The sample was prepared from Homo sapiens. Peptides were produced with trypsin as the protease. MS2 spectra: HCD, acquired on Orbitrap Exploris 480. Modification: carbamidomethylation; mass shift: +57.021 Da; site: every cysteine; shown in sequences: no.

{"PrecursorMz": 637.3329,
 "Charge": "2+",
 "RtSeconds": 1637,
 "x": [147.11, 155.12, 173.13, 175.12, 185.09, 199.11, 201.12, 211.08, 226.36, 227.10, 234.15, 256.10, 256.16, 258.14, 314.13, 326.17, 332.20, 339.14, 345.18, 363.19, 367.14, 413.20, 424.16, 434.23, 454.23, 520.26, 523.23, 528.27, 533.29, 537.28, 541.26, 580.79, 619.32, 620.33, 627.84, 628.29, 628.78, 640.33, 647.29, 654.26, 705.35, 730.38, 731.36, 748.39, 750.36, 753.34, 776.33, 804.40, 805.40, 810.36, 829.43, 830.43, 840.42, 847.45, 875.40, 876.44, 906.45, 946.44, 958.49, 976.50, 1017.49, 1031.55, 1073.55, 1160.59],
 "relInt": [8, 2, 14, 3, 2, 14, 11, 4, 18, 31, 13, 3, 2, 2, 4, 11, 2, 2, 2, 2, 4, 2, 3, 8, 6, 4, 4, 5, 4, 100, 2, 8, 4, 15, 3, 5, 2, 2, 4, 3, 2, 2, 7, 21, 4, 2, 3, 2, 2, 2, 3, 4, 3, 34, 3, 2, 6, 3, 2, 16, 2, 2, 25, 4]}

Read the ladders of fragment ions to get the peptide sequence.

The precursor sits at m/z 637.3329 with charge 2+, so the neutral mass is 1272.651 Da.

From the C-terminus, the y series, with water plus one proton (19.018) as its origin:
y1 147.11: +128.09 = K
y2 234.15: +87.04 = S
y3 363.19: +129.04 = E
y4 434.23: +71.04 = A
y5 533.29: +99.06 = V
y6 620.33: +87.04 = S
y7 748.39: +128.06 = Q
y8 847.45: +99.06 = V
y9 976.50: +129.05 = E
y10 1073.55: +97.05 = P
y11 1160.59: +87.04 = S
Subtracting the last y ion from MH+: 113.07 = L/I

For the matched peptide, LSPEVQSVAESK, the calculated mass is 1272.656 Da. The steps do not tell L from I, so the letters chosen there are not shown by the ladders.

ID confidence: very strong, 99%
Peak identities:
y1	147.11
a2	173.13
int SP	185.09
int PE-CO	199.11
b2	201.12
int PE	227.10
y2	234.15
int SVA	258.14
int SPE	314.13
int PEV	326.17
y3-H2O	345.18
y3	363.19
y4	434.23
int PEVQ	454.23
y10-H2O 2+	528.27
y5	533.29
y10 2+	537.28
int PEVQS	541.26
y11 2+	580.79
y6	620.33
int PEVQSV	640.33
y7-H2O	730.38
y7-NH3	731.36
y7	748.39
y8-NH3	830.43
y8	847.45
y9-H2O	958.49
y9	976.50
y10	1073.55
y11	1160.59